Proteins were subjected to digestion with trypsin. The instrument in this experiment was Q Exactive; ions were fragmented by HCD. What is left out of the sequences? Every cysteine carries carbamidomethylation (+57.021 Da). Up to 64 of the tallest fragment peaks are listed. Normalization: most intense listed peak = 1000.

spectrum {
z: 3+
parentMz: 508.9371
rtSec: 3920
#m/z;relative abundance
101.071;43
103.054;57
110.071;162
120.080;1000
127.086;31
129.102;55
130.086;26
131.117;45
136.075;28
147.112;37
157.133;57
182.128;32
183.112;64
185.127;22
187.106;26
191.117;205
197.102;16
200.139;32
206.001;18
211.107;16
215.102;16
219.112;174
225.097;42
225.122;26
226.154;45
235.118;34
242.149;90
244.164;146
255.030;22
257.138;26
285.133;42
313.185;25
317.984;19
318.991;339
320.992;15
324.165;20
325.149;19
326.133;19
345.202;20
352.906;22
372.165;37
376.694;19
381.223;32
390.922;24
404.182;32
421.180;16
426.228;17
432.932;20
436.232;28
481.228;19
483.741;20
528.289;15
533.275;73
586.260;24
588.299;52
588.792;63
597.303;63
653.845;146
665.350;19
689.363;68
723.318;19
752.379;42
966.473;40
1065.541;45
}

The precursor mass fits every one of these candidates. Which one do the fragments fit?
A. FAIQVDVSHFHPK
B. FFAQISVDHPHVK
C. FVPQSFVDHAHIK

A, FAIQVDVSHFHPK. b and y ions matched in the spectrum: 17 for A, 2 for B and 2 for C.

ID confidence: confident, 99%
Annotated peaks: 147.112: y1, 244.164: y2, 381.223: y3, 191.117: y3^2, 528.289: y4, 665.350: y5, 752.379: y6, 376.694: y6^2, 426.228: y7^2, 966.473: y8, 483.741: y8^2, 1065.541: y9, 533.275: y9^2, 597.303: y10^2, 653.845: y11^2, 436.232: y11^3, 689.363: y12^2, 219.112: b2, 129.102: y1-H2O, 130.086: y1-NH3, 226.154: y2-H2O, 588.299: y10-H2O^2, 588.792: y10-NH3^2, 157.133: AI-CO internal, 185.127: AI internal, 187.106: VS internal, 197.102: SH-CO internal, 215.102: VD internal, 225.097: SH internal, 235.118: HP internal, 242.149: IQ internal, 257.138: HF-CO internal, 285.133: HF internal, 313.185: AIQ internal, 324.165: VSH internal, 372.165: SHF internal, 101.071: imm Q, 110.071: imm H, 120.080: imm F